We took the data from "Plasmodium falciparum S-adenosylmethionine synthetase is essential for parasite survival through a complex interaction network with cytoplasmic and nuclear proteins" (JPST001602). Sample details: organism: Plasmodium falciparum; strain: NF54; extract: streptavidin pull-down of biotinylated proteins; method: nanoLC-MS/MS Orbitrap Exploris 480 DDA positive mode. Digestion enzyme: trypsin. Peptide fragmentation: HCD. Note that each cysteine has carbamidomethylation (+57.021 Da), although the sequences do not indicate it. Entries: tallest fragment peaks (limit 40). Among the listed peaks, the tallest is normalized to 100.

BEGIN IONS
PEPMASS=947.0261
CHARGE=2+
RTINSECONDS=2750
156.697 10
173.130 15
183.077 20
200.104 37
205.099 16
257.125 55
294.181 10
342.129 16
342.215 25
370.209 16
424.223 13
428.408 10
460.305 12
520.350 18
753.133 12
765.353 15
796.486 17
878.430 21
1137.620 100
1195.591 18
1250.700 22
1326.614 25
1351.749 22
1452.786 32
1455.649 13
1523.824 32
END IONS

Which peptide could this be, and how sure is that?
AQGIATTIPEDLYFLIK (near certain, 99%)

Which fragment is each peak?
y4 = 520.350; y6 = 796.486; y9 = 1137.620; y10 = 1250.700; y11 = 1351.749; y12 = 1452.786; y13 = 1523.824; b2 = 200.104; b3 = 257.125; b4 = 370.209; b2-NH3 = 183.077; b5-NH3 = 424.223; a4 = 342.215; internal PED = 342.129

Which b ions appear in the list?
b2, b3 and b4.

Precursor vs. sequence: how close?
The mass error is +4.3 ppm, as the calculated m/z is 947.0220.

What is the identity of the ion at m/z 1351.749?
The peak at m/z 1351.749 is assigned to y11, which represents the last 11 residues (TIPEDLYFLIK), charge 1+.